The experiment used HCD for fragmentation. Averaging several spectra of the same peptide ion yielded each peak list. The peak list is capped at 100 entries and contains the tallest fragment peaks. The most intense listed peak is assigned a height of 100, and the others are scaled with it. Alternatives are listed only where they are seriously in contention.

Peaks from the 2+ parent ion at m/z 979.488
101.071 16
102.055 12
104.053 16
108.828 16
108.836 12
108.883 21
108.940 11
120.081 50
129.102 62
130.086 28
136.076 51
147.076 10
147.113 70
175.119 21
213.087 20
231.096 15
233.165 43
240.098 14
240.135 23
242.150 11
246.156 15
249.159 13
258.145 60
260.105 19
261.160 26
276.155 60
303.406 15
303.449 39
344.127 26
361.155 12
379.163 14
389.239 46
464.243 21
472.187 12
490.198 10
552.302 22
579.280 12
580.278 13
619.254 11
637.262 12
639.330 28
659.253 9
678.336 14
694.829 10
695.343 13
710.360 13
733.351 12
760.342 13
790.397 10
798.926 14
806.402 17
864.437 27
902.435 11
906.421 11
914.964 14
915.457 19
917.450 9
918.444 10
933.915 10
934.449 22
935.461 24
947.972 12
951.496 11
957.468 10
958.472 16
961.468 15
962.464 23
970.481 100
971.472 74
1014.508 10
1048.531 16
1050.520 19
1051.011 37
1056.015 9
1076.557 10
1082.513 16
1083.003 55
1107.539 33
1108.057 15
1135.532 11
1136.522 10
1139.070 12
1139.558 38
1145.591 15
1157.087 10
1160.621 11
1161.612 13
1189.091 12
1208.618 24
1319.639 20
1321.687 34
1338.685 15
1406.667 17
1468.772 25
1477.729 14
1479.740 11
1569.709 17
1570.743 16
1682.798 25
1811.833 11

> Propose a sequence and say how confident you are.
ETMQFLNDRLASYLEK (confidence 0.99)

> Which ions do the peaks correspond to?
y1 = 147.113, y2 = 276.155, y3 = 389.239, y4 = 552.302, y5 = 639.330, y6 = 710.360, y10 = 1208.618, y11 = 1321.687, y12 = 1468.772, y13++ = 798.926, y14++ = 864.437, y15++ = 914.964, b2 = 231.096, b4 = 490.198, b5 = 637.262, b9 = 1135.532, b11 = 1319.639, b12 = 1406.667, b13 = 1569.709, b14 = 1682.798, b15 = 1811.833, b15++ = 906.421, y1-H2O = 129.102, y1-NH3 = 130.086, y2-H2O = 258.145, y9-H2O = 1076.557, y13-NH3++ = 790.397, b2-H2O = 213.087, b3-H2O = 344.127, b4-H2O = 472.187, b5-H2O = 619.254, b12-H2O++ = 694.829, a1 = 102.055, precursor-H2O++ = 970.481, FL-CO internal = 233.165, MQ internal = 260.105, FL internal = 261.160, TMQ internal = 361.155, immonium Q = 101.071, immonium M = 104.053, immonium F = 120.081, immonium Y = 136.076, y15++ iso1 = 915.457, b9 iso1 = 1136.522

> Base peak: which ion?
m/z 970.481 corresponds to precursor-H2O++, i.e. the whole peptide after loss of water.

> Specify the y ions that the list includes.
y1, y2, y3, y4, y5, y6, y10, y11, y12, y13, y14 and y15.

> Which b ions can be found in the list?
b2, b4, b5, b9, b11, b12, b13, b14 and b15.

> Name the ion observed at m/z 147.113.
Identity of m/z 147.113: y1 - the last residue (K), charge 1+.